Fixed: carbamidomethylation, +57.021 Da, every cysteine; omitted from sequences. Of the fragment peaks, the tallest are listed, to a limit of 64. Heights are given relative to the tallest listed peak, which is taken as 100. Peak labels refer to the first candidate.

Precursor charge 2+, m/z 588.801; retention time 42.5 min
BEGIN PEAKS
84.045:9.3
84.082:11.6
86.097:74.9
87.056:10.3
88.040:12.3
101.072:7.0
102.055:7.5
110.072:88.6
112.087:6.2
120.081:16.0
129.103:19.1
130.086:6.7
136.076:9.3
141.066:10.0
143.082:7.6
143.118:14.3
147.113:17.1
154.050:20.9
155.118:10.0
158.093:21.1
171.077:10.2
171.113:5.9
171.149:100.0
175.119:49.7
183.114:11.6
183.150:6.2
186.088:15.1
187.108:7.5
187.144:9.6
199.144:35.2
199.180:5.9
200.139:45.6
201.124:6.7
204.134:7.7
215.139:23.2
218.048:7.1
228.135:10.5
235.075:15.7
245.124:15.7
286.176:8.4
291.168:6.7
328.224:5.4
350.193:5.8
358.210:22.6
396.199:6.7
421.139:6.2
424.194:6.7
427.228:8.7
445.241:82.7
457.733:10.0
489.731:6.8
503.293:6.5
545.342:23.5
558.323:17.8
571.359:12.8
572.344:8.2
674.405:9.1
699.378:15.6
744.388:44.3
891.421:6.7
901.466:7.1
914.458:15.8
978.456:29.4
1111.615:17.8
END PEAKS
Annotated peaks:
147.113 y1 +K
204.134 y2 +G
291.168 y3 +S
445.241 y5 +PG
558.323 y6 +L
744.388 y8 +GE
891.421 y9 +M[+15.9949]
978.456 y10 +S
489.731 y10++
199.144 b2 +VV
286.176 b3 +S
129.103 y1-H2O
130.086 y1-NH3
187.108 y2-NH3
427.228 y5-H2O
914.458 y10-CH4SO
457.733 y10-CH4SO++
171.149 a2
421.139 internal SM[+15.9949]GE
84.045 imm(E-H2O)
84.082 imm(K-NH3)
86.097 imm(L/I)
102.055 imm(E)
Putative peptide: VVSM[+15.9949]GELPGSGK
Confidence: high
Modifications: oxidation on M4 | Formula: C49H85N13O18S | Calculated monoisotopic mass: 1175.5856 Da | Intensity explained: 47% | Source protein: Alanine--tRNA ligase (alaS, A1AZL6) | Location: 654-665 | Protein's organism: Paracoccus denitrificans | Residues whose order the peaks leave open: G5-E6, P8-G9

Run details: The sample material stems from Paracoccus denitrificans PD1222. Recorded for this sample: strain: PD1222; material: cells; time: mid-exponential phase; extract: SDS lysate, tryptic peptides (SP3). Enzyme used for proteolysis: trypsin. The mass spectrometer was Q Exactive.